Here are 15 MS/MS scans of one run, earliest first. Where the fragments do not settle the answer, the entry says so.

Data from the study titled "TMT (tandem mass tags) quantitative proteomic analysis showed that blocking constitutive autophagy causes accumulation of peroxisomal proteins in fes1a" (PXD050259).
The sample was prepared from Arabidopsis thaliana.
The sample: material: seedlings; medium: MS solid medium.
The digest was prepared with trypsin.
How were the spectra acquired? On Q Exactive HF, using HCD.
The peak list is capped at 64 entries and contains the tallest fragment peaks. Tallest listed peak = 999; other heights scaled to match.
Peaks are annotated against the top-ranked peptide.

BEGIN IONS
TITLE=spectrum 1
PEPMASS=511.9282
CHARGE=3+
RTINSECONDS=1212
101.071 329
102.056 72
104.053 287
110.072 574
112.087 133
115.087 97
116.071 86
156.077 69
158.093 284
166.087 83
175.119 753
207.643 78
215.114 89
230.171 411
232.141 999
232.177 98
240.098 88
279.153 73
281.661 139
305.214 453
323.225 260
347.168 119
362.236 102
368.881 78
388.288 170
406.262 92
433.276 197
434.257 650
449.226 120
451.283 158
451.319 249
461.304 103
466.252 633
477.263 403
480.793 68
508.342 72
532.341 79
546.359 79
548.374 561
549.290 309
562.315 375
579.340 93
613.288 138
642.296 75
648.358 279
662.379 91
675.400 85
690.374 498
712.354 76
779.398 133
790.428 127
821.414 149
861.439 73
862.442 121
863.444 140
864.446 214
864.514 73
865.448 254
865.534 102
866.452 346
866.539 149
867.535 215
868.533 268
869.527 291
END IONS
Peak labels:
101.07	immonium Q
102.06	immonium E
104.05	immonium M
110.07	immonium H
112.09	immonium R-NH3
158.09	y1-NH3
175.12	y1
305.21	intact tag
406.26	a1
434.26	b1
449.23	y4-NH3
466.25	y4
549.29	y5-CH4SO
562.32	b2
613.29	y5
648.36	y6-CH4SO
662.38	a3
690.37	b3
712.35	y6
779.40	y7-CH4SO
821.41	b4
Peptide call: [+304.2071]-EQQMVM[+15.9949]PGHR at M+1
Conf.: high
Mods: a TMTpro tag on the N-terminus and oxidation on M6 | Matched intensity: 46% | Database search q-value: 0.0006

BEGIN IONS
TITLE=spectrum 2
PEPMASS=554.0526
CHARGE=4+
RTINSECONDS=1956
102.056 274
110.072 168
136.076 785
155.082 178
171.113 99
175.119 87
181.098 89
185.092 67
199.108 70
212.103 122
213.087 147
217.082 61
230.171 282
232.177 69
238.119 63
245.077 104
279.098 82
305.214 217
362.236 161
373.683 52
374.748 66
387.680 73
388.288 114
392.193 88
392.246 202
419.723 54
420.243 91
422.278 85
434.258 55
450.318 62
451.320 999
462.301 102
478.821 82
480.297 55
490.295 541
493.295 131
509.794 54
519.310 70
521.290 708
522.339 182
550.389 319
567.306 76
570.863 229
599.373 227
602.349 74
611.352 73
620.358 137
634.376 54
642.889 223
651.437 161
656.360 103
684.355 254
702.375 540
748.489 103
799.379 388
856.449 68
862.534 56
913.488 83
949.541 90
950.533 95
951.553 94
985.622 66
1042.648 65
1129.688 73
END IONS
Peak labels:
102.06	immonium E
110.07	immonium H
136.08	immonium Y
155.08	internal-GP
185.09	internal-PS
217.08	internal-ES
245.08	internal-DE
279.10	internal-YD
305.21	intact tag
392.25	b1
422.28	y4²⁺
451.32	y1
478.82	y5²⁺
493.30	a2
521.29	b2
522.34	y6²⁺
570.86	y7²⁺
599.37	y8²⁺
634.38	y9-NH3²⁺
642.89	y9²⁺
656.36	a3
684.36	b3
799.38	b4
Peptide call: [+304.2071]-SEYDESGPSIVHRK[+304.2071] at M+1
Conf.: high
Mods: a TMTpro tag on the N-terminus and a TMTpro tag on K14 | Matched intensity: 55% | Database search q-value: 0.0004 | Protein's organism: Arabidopsis thaliana

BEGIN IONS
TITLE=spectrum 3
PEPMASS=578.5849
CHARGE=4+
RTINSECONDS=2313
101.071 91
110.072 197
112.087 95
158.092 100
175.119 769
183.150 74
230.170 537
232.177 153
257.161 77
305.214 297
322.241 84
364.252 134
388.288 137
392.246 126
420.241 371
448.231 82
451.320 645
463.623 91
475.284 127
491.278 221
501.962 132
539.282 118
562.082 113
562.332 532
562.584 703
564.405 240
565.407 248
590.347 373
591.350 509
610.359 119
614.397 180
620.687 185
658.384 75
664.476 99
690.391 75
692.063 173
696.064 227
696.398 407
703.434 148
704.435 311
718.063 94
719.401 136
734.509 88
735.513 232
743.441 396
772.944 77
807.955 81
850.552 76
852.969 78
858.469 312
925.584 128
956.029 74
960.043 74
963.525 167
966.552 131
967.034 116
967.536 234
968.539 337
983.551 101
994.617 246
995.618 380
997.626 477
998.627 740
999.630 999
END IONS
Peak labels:
101.07	immonium Q
112.09	immonium R-NH3
158.09	y1-NH3
175.12	y1
257.16	y2-NH3
305.21	intact tag
364.25	a1
392.25	b1
475.28	b2-CH4SO
539.28	b2
562.33	p-CH4SO⁴⁺
562.58	p-CH4SO⁴⁺+i
591.35	y12³⁺
614.40	y5
743.44	y6
772.94	y10-NH3²⁺
858.47	y7
960.04	y13²⁺
Peptide call: [+304.2071]-SM[+15.9949]PIRK[+304.2071]DDEVQIVR at M+1
Conf.: medium

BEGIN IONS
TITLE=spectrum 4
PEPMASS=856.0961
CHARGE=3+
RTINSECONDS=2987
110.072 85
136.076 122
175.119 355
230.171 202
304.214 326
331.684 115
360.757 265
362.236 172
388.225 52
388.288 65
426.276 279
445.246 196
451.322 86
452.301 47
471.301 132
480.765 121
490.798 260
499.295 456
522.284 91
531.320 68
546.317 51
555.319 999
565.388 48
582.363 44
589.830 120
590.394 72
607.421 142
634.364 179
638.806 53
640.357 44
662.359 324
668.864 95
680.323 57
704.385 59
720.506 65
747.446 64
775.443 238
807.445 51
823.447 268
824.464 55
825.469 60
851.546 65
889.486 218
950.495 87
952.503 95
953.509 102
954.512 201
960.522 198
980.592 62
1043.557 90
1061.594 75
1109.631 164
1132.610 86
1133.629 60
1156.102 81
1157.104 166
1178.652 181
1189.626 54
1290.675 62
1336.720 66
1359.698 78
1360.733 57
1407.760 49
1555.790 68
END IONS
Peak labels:
110.07	immonium H
136.08	immonium Y
175.12	y1
304.21	y2²⁺
331.68	b3²⁺
360.76	y3²⁺
362.24	b1
388.23	b4²⁺
445.25	b5²⁺
471.30	a2
480.77	b6²⁺
499.30	b2
522.28	b7-H2O²⁺
590.39	y2-NH3
607.42	y2
634.36	a3
662.36	b3
720.51	y3
747.45	a4
775.44	b4
889.49	b5
960.52	b6
1043.56	b7-H2O
1132.61	b8
1189.63	b9
1290.68	b10
Peptide call: [+304.2071]-GHYLNATAGTC[+47.9847]EEM[+15.9949]IK[+304.2071]R
Conf.: low
Other candidates: [+304.2071]-GHYLNATAGTC[+47.9847]EEM[+15.9949]LK[+304.2071]R (low)
The I/L forms fit the peaks equally well.

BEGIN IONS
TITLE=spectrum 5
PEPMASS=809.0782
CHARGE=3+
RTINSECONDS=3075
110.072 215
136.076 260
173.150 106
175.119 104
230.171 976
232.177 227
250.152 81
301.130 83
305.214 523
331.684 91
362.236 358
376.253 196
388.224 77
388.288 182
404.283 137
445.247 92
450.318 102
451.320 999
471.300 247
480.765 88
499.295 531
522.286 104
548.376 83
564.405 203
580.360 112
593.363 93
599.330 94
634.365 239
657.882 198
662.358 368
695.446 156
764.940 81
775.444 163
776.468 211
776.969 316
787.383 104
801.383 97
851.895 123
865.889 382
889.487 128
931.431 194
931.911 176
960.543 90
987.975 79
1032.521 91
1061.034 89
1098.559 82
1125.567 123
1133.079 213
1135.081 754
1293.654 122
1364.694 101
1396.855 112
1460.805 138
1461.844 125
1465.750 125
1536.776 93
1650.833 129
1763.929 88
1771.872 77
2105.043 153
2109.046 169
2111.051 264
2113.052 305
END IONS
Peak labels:
110.07	immonium H
136.08	immonium Y
250.15	b2²⁺
305.21	intact tag
331.68	b3²⁺
362.24	b1
388.22	b4²⁺
445.25	b5²⁺
451.32	y1
471.30	a2
480.77	b6²⁺
499.30	b2
522.29	b7-H2O²⁺
564.41	y2
634.37	a3
662.36	b3
695.45	y3
775.44	b4
865.89	b13²⁺
889.49	b5
Peptide call: [+304.2071]-GHYLNATAGTC[+57.0215]EEMIK[+304.2071] and a sodium ion in place of a proton (+21.982 Da), position not fixed by the fragments
Conf.: low
Other candidates: [+304.2071]-GHYLNATAGTC[+57.0215]EEMLK[+304.2071] plus a sodium ion in place of a proton (+21.982 Da), site not determined (low)
The I/L forms fit the peaks equally well.

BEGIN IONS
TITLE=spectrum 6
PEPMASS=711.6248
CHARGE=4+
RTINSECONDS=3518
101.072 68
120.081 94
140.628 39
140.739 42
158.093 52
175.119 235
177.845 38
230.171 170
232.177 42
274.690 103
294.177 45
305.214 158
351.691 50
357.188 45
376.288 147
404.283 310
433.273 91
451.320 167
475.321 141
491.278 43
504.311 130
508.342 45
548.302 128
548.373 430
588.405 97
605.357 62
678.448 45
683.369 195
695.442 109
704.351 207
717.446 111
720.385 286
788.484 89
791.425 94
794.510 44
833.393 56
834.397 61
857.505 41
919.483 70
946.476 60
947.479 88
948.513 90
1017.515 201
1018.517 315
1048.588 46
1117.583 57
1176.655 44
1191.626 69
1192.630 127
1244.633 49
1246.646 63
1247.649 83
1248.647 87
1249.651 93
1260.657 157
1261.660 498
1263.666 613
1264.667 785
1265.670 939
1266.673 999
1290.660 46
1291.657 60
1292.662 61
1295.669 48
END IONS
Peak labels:
101.07	immonium Q
120.08	immonium F
274.69	y2²⁺
305.21	intact tag
433.27	b2
451.32	y1
504.31	b3
548.37	y2
605.36	b4
695.44	y3
720.39	b5
791.43	b6
794.51	y4
919.48	b7
1018.52	y16-NH3²⁺
Peptide call: [+304.2071]-GAATDAQN[+0.9840]GGTENQQSTIVFPK[+304.2071]
Conf.: low
Other candidates: [+304.2071]-GAATDAQNGGTENQQSTIVFPK[+304.2071] at M+1 (very low); [+304.2071]-GAATDAQNGGTEN[+0.9840]QQSTIVFPK[+304.2071] (very low)
The extra dalton could be deamidation or an isotope peak.

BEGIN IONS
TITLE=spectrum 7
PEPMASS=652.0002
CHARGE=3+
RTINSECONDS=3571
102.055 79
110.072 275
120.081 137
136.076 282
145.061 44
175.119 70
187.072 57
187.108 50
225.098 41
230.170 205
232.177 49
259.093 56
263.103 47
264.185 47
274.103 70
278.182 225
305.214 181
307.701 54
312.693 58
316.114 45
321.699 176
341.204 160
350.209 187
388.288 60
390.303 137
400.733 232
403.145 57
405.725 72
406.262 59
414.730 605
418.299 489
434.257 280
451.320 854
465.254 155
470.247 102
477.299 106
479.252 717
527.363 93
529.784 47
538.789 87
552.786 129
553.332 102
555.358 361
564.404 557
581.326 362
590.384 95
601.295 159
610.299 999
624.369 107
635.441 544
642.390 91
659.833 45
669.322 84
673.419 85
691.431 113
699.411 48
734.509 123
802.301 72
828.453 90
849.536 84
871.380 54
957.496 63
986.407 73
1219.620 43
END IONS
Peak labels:
110.07	immonium H
136.08	immonium Y
175.12	y1
305.21	intact tag
406.26	b1
477.30	b2
590.38	b3
669.32	y5
673.42	b4-H2O
691.43	b4
871.38	y7
986.41	y8
Peptide call: [+304.2071]-TALTYIDSDGNWHR at M+1
Conf.: fairly high
Mods: a TMTpro tag on the N-terminus | Matched intensity: 13% | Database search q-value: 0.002

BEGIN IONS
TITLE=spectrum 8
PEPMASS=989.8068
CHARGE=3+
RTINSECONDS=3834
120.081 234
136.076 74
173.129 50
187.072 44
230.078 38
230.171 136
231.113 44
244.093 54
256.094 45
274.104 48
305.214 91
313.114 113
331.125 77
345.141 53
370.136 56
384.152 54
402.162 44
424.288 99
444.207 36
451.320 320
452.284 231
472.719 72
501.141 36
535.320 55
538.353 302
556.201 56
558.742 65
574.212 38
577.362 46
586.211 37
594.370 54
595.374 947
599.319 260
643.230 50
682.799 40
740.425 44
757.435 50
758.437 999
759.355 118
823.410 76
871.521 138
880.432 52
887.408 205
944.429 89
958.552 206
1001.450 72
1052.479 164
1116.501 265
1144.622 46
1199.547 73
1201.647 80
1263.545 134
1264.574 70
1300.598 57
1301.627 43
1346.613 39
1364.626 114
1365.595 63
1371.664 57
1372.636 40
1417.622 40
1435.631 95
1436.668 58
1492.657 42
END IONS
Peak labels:
120.08	immonium F
136.08	immonium Y
187.07	internal-GE
230.08	internal-GGD
244.09	internal-GGE
256.09	internal-GES-H2O
274.10	internal-GES
305.21	intact tag
331.13	internal-GGES
345.14	internal-TGGE
424.29	a1
451.32	y1
452.28	b1
535.32	b2-CH4SO
538.35	y2
577.36	y3-H2O
595.37	y3
599.32	b2
740.43	y4-H2O
758.44	y4
759.36	b3
823.41	b4-CH4SO
871.52	y5
880.43	b5-CH4SO
887.41	b4
944.43	b5
958.55	y6
1001.45	b6
1052.48	b7-CH4SO
1144.62	y8
1199.55	b8-CH4SO
1201.65	y9
1263.55	b8
1300.60	b9-CH4SO
1417.62	b10-H2O
1435.63	b10
1492.66	b11
Peptide call: [+304.2071]-FM[+15.9949]C[+57.0215]QGGDFTAGNGTGGESIYGSK[+304.2071] at M+2
Conf.: fairly high
Other candidates: [+304.2071]-FM[+15.9949]C[+57.0215]QGGDFTAGN[+0.9840]GTGGESIYGSK[+304.2071] at M+1 (very low)
The extra dalton could be deamidation or an isotope peak.
Mods: a TMTpro tag on the N-terminus, oxidation on M2, carbamidomethylation on C3 and a TMTpro tag on K23 | Matched intensity: 76% | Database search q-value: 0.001

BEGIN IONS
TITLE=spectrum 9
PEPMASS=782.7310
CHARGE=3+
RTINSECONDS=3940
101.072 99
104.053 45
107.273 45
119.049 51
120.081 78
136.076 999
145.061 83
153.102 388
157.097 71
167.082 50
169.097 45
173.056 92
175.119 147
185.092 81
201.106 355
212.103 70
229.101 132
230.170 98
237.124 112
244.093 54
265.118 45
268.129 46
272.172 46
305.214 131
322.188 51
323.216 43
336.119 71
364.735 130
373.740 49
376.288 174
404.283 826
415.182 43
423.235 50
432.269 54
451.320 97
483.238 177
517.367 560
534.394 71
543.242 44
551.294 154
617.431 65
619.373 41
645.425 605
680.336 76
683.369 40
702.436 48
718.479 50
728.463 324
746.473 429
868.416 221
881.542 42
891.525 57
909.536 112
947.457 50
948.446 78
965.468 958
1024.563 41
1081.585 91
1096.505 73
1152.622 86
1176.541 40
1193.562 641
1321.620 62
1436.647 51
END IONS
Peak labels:
101.07	immonium Q
104.05	immonium M
120.08	immonium F
136.08	immonium Y
145.06	internal-N[+0.9840]G-CO
157.10	internal-PS-CO
167.08	internal-PS-H2O
169.10	internal-AP
173.06	internal-N[+0.9840]G
175.12	y1
185.09	internal-PS
201.11	internal-PM-CO
229.10	internal-PM
237.12	internal-TY-CO
244.09	internal-N[+0.9840]GA
265.12	internal-TY
305.21	intact tag
322.19	y2
336.12	internal-YN[+0.9840]G
376.29	a1
404.28	b1
415.18	internal-PSTE
423.24	y3
483.24	y8²⁺
517.37	b2
543.24	internal-PSTEQ
551.29	y4
617.43	a3
645.43	b3
680.34	y5
718.48	a4
728.46	b4-H2O
746.47	b4
868.42	y7
881.54	a5
891.53	b5-H2O
909.54	b5
947.46	y8-H2O
948.45	y8-NH3
965.47	y8
1024.56	b6
1081.59	b7
1096.51	y9
1152.62	b8
1176.54	y10-NH3
1193.56	y10
1321.62	y12
1436.65	y13
Peptide call: [+304.2071]-VLQTYN[+0.9840]GAPMPSTEQTFR at M+1
Conf.: fairly high
Mods: a TMTpro tag on the N-terminus and deamidation on N6 | Matched intensity: 87%

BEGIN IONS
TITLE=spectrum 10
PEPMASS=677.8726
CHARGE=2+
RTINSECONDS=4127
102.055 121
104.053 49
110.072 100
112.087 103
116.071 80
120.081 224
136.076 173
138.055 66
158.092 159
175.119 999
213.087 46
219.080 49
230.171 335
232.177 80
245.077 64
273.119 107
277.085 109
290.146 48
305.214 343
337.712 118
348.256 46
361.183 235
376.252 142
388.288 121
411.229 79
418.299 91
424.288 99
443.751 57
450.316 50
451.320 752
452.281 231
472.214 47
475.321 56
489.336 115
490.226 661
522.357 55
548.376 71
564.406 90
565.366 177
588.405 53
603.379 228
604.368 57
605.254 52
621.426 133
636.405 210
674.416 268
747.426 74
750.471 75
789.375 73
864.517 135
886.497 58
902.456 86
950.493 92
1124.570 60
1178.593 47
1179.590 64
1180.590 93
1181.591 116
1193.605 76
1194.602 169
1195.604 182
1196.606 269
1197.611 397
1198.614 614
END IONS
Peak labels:
102.06	immonium E
112.09	immonium R-NH3
120.08	immonium F
158.09	y1-NH3
175.12	y1
273.12	y2-NH3
290.15	y2
305.21	intact tag
361.18	y3
424.29	a1
452.28	b1
472.21	y4-H2O
490.23	y4
565.37	b2
605.25	y5
636.41	b3
789.38	y7
864.52	b5
902.46	y8
Peptide call: [+304.2071]-FLALDEADR at M+1
Conf.: high
Mods: a TMTpro tag on the N-terminus | Matched intensity: 40% | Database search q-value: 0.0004

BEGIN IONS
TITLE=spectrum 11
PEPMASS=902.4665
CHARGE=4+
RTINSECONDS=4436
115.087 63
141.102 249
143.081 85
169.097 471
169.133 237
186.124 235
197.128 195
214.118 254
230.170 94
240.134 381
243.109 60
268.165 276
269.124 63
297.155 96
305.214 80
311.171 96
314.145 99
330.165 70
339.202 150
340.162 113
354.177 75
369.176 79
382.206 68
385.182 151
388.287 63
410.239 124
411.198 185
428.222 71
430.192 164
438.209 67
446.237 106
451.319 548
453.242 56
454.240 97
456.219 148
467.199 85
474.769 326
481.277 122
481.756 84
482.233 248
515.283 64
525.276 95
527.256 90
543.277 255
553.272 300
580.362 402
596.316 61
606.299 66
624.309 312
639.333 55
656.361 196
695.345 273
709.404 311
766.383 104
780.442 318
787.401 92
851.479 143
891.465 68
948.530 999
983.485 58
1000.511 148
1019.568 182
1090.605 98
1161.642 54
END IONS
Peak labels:
115.09	internal-AA-CO
141.10	internal-AP-CO
143.08	internal-AA
169.10	internal-AP
169.13	internal-PV-CO
186.12	a2
197.13	internal-PV
214.12	b2
240.13	internal-AAP
243.11	internal-GAGG
268.17	internal-APV
297.16	b3-H2O
305.21	intact tag
311.17	internal-AAAP
330.17	internal-TDL
339.20	internal-APVA
354.18	internal-PAAGG
369.18	internal-PAAE
410.24	internal-PVAAA
411.20	internal-PAAGGG
430.19	b4
451.32	y1
474.77	y6²⁺
481.28	internal-PVAAAA
515.28	a5
543.28	b5
580.36	y2
639.33	b6-NH3
656.36	b6
709.40	y3
780.44	y4
787.40	b7
851.48	y5
948.53	y6
983.49	b9-NH3
1000.51	b9
1019.57	y7
1090.61	y8
1161.64	y9
Peptide call: NVTDLIMNVGAGGGGGAPVAAAAPAAGGGAAAAPAAEEK[+304.2071]
Conf.: fairly high
Mods: a TMTpro tag on K39 | Error: -1.8 ppm | Matched intensity: 73% | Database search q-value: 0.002 | Protein's organism: Arabidopsis thaliana

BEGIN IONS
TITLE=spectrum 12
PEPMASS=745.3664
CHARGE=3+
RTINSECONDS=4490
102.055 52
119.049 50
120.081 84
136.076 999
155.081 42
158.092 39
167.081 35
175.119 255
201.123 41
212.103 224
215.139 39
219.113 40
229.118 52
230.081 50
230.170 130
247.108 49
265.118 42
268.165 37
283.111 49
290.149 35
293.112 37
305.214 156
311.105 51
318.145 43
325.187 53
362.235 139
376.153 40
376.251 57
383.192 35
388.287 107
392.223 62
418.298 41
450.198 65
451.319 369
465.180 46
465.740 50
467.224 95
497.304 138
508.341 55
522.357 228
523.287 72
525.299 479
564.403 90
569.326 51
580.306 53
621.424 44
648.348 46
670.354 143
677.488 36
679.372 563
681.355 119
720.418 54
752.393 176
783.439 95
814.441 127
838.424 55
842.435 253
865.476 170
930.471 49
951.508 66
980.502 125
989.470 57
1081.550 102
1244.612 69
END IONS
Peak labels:
102.06	immonium E
136.08	immonium Y
155.08	internal-PG
158.09	y1-NH3
175.12	y1
201.12	internal-DL-CO
215.14	internal-TI
229.12	internal-DL
247.11	internal-YT-H2O
265.12	internal-YT
283.11	internal-YM[+15.9949]-CO
293.11	internal-YE
305.21	intact tag
311.11	internal-YM[+15.9949]
318.15	internal-YPG
362.24	b1
450.20	y3-NH3
465.18	internal-PGYM[+15.9949]
467.22	y3
497.30	a2
525.30	b2
580.31	y4
679.37	b4
681.36	y5
752.39	y6
814.44	a5
842.44	b5
865.48	y7
980.50	y8
989.47	b6
1081.55	y9
1244.61	y10
Peptide call: [+304.2071]-GYPGYM[+15.9949]YTDLATIYER at M+1
Conf.: high
Mods: a TMTpro tag on the N-terminus and oxidation on M6 | Matched intensity: 65% | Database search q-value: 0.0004

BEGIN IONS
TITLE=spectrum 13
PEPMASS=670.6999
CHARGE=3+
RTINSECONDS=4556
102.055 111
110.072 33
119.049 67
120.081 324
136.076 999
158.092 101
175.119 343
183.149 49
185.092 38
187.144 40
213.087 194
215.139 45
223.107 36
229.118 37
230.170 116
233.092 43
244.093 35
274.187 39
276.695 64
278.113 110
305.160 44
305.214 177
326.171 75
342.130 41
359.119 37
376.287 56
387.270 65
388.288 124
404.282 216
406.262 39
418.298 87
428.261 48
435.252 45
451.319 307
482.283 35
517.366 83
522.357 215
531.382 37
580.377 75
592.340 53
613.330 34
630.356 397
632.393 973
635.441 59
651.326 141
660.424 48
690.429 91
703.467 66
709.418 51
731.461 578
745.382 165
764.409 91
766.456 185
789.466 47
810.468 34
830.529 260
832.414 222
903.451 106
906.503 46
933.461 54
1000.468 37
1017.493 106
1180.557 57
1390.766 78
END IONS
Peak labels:
102.06	immonium E
136.08	immonium Y
158.09	y1-NH3
175.12	y1
229.12	internal-LD
244.09	internal-NE
274.19	y2
278.11	internal-YN
305.21	intact tag
359.12	internal-N[+0.9840]NE
376.29	a1
387.27	y3
404.28	b1
517.37	b2
613.33	y5-NH3
630.36	y5
632.39	b3
703.47	a4
731.46	b4
745.38	y6
830.53	b5
832.41	y7
903.45	y8
1000.47	y9-NH3
1017.49	y9
1180.56	y10
Peptide call: [+304.2071]-VLDVVYNASN[+0.9840]NELVR
Conf.: high
Mods: a TMTpro tag on the N-terminus and deamidation on N10 | Error: +1.2 ppm | Matched intensity: 63% | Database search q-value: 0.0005 | Protein's organism: Arabidopsis thaliana

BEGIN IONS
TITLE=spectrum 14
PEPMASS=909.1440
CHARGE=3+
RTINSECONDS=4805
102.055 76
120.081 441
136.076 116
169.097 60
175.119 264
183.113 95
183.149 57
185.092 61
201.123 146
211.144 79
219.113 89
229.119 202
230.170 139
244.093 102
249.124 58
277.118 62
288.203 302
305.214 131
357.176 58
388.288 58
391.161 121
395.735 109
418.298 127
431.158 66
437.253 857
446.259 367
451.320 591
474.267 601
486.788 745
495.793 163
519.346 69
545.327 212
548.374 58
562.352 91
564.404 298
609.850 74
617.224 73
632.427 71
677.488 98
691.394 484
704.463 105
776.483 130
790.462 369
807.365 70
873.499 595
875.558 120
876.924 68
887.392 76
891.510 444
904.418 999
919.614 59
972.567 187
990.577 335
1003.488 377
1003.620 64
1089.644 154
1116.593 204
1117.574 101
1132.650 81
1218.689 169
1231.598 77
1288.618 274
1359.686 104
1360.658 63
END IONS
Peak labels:
102.06	immonium E
120.08	immonium F
175.12	y1
183.11	internal-VT-H2O
185.09	internal-PS
201.12	internal-VT
219.11	internal-FA
229.12	internal-EV
244.09	internal-AGD
249.12	internal-EF-CO
277.12	internal-EF
288.20	y2
305.21	intact tag
357.18	internal-AGDI
391.16	internal-FAGD
418.30	b1
431.16	internal-PSMD
474.27	y4
562.35	b3
617.22	internal-PSMDGE
691.39	b4
790.46	b5
807.37	y7
873.50	b6-H2O
887.39	y8-NH3
891.51	b6
904.42	y8
972.57	b7-H2O
990.58	b7
1003.49	y9
1089.64	b8
1218.69	b9
1231.60	y11
1288.62	y12
Peptide call: [+304.2071]-LGSEVTVVEFAGDIVPSMDGEIR at M+1
Conf.: high
Mods: a TMTpro tag on the N-terminus | Matched intensity: 59% | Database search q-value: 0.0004 | Protein's organism: Arabidopsis thaliana

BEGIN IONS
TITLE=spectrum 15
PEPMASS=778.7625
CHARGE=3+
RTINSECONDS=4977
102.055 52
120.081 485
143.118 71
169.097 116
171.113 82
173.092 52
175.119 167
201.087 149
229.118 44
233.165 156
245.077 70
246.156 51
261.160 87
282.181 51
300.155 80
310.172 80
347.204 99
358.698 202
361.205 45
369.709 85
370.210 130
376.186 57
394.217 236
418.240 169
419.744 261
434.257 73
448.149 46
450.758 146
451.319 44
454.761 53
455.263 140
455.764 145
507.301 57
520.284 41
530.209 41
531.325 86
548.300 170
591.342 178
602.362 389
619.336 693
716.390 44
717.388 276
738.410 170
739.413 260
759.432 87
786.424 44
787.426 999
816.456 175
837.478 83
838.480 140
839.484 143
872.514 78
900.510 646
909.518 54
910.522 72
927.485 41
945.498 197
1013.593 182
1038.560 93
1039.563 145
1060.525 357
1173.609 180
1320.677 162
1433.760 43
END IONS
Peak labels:
102.06	immonium E
120.08	immonium F
169.10	internal-AP
173.09	internal-AT
175.12	y1
229.12	internal-ID
233.17	internal-IF-CO
245.08	internal-DE
246.16	y2
261.16	internal-IF
282.18	internal-PAI
300.16	internal-DAI
347.20	y3
376.19	internal-FID
418.24	y4
434.26	b1
531.33	y5
548.30	b2
591.34	a3
602.36	y6
619.34	b3
716.39	b4
717.39	y7
759.43	a5
787.43	b5
816.46	y8
872.51	a6
900.51	b6
927.49	y9-H2O
945.50	y9
1013.59	b7
1060.53	y10
1173.61	y11
1320.68	y12
1433.76	y13
Peptide call: [+304.2071]-ENAPAIIFIDEVDAIATAR at M+1
Conf.: high
Mods: a TMTpro tag on the N-terminus | Matched intensity: 68% | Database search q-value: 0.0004